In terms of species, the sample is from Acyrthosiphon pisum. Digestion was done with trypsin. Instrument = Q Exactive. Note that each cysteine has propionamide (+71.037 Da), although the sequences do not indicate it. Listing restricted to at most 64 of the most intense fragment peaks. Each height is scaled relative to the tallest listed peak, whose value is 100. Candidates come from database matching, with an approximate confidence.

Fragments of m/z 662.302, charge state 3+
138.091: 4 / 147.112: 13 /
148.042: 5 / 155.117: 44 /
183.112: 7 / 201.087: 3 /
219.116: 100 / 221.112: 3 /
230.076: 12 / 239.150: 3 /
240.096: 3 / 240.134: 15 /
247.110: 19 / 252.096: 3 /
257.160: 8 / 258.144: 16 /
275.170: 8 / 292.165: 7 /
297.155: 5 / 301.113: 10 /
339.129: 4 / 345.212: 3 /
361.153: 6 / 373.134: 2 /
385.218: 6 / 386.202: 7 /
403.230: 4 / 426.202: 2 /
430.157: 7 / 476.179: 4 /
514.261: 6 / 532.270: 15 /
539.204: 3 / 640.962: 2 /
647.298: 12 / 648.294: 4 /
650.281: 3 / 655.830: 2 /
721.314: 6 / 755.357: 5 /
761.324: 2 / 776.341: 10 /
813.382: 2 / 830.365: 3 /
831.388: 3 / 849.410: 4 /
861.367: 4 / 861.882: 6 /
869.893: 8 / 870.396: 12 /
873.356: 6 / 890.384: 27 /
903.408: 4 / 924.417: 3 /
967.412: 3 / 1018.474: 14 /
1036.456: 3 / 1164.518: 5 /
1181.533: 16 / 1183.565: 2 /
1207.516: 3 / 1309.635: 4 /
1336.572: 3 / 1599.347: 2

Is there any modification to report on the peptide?
Yes, the following: oxidation on M1.

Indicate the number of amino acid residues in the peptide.
Number of residues: 16.

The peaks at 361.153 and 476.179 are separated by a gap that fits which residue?
A residue mass of 115.027, that of aspartate (D), matches the observed gap of 115.026.

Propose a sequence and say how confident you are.
M(ox)VNDAEKYKNEDEQQK (99%)

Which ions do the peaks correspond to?
138.091 (y2++), 147.112 (y1), 183.112 (b2-CH4SO), 201.087 (int. AE), 219.116 (a2), 230.076 (int. ND), 247.110 (b2), 257.160 (y2-H2O), 258.144 (y2-NH3), 275.170 (y2), 292.165 (int. KY), 297.155 (b3-CH4SO), 301.113 (int. NDA), 361.153 (b3), 373.134 (int. DEQ), 385.218 (y3-H2O), 386.202 (y3-NH3), 403.230 (y3), 430.157 (int. NDAE), 476.179 (b4), 514.261 (y4-H2O), 532.270 (y4), 647.298 (y5), 755.357 (y12++), 776.341 (y6), 869.893 (y14++), 870.396 (y14++ iso1), 873.356 (y7-NH3), 890.384 (y7), 967.412 (b8), 1018.474 (y8), 1164.518 (y9-NH3), 1181.533 (y9), 1309.635 (y10)

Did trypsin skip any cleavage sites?
Missed cleavage count: 2; located after K7 and K9.

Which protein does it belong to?
Heat shock 70 kDa protein cognate 4 (A0A8R2A6W2), residues 519 to 534 (not unique: other genes encoding it, 1).

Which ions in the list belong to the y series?
y1, y2, y3, y4, y5, y6, y7, y8, y9, y10, y12 and y14.

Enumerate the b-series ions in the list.
b2, b3, b4 and b8.